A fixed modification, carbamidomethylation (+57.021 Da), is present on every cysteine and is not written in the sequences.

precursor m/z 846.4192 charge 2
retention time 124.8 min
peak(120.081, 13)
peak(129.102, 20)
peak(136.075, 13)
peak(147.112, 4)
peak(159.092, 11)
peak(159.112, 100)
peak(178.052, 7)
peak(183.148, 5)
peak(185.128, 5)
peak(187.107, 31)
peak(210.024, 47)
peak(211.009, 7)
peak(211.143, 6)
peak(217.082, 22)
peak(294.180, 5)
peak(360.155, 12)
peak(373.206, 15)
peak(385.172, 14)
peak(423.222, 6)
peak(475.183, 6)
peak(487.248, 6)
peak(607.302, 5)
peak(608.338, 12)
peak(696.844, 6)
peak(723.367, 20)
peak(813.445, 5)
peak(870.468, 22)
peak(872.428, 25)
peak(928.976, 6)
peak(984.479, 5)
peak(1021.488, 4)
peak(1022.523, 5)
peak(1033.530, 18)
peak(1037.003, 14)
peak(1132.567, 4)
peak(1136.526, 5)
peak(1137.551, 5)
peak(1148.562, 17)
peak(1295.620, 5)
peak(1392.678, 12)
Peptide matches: {"LADPFDYGGGLVNPEK": "99%"}
Mods: none
Formula: C77H114N18O25
Theoretical neutral mass: 1690.8203 Da
Precursor mass error: +2.1 ppm
Explained intensity: 32%
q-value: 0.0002
Neutral mass: 1690.824 Da
Order not shown by the fragments: L1-A2, G9-V12, P14-E15
Peak assignments:
immonium F	120.081
y1-H2O	129.102
immonium Y	136.075
y1	147.112
b2	185.128
int DPF	360.155
y3	373.206
int DPFD	475.183
y4	487.248
y13^2	696.844
y8	813.445
y9	870.468
y10	1033.530
y11	1148.562
y12	1295.620
y13	1392.678

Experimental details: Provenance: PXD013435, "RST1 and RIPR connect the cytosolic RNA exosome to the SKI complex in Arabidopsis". Sample species: Arabidopsis thaliana. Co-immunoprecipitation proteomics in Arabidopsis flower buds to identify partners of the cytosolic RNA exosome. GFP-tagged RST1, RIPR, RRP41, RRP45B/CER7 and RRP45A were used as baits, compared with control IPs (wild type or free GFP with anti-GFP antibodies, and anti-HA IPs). The sample: strain: Col-0; material: flower buds. Digested with trypsin. Data acquired on Q Exactive.